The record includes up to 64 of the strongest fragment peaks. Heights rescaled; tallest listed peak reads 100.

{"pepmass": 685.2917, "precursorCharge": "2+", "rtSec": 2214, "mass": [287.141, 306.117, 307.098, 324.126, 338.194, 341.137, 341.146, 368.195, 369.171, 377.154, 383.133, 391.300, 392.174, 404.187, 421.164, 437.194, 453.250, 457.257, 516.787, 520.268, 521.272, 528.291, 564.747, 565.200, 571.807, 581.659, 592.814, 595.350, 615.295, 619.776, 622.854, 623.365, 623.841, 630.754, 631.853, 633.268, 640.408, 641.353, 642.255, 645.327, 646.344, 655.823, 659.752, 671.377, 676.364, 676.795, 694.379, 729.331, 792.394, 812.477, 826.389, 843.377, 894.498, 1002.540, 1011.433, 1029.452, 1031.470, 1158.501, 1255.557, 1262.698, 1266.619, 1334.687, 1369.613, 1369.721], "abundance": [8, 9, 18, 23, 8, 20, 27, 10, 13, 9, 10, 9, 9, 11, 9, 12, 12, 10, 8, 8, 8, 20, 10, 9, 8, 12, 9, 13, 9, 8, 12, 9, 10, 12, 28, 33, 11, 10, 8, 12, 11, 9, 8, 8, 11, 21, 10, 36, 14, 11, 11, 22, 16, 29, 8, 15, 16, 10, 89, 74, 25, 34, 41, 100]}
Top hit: NPEWNDFEYR
Certainty: 0.99
Competing matches: -
Calculated monoisotopic mass: 1368.5735 Da; Precursor error: -3.4 ppm; Backbone bonds with an ion: 5 of 9; Source protein: NAD(P)H-quinone oxidoreductase subunit H, chloroplastic (ndhH, P56753); Precursor neutral mass: 1368.569 Da
Peak assignments: 324.126 = b(3)-NH3, 341.146 = b(3), 619.776 = y(9)-NH3^2+, 676.795 = prec-NH3^2+, 729.331 = y(5), 843.377 = y(6), 1011.433 = y(7)-H2O, 1029.452 = y(7), 1158.501 = y(8), 1255.557 = y(9)

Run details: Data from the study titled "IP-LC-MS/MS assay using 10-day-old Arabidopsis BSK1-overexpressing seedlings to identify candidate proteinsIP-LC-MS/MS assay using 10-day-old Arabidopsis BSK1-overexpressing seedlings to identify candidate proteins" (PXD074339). Organism: Arabidopsis thaliana. Conditions of this sample: material: seedlings; time: 10 days; extract: anti-GFP immunoprecipitation. The sample was digested using trypsin. Instrument: timsTOF Pro, CID.